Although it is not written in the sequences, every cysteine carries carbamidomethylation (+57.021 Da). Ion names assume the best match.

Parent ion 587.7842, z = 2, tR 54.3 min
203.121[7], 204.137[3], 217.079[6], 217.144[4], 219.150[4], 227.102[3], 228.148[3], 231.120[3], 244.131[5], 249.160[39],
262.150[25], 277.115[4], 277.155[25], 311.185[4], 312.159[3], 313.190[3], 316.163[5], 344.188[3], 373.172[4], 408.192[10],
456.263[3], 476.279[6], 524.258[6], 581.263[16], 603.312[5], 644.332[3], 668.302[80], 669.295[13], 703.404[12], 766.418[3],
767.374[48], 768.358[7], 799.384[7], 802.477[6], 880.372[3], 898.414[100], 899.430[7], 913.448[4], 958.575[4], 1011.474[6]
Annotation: y2 +SR = 262.150, y5 +GFD = 581.263, y6 +S = 668.302, y7 +V = 767.374, y8 +M = 898.414, y9 +L = 1011.474, b2 +YL = 277.155, b3 +M = 408.192, a2 = 249.160, int(VSG) = 244.131
Proposed peptides:
1. YLMVSGFDSR (0.99)
Modifications: none | Elemental formula: C52H79N13O16S | Explained intensity: 70% | Measured neutral mass: 1173.554 Da

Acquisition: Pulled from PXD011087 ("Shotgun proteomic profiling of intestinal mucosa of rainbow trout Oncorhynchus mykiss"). The sample comes from Oncorhynchus mykiss. Conditions of this sample: material: posterior intestinal mucosa; treatment: Yersinia ruckeri biotype 2 (A7959-11) bath exposure; time: 3 days post exposure; extract: FASP tryptic digest. The proteins underwent trypsin digestion. Source instrument: TripleTOF 5600.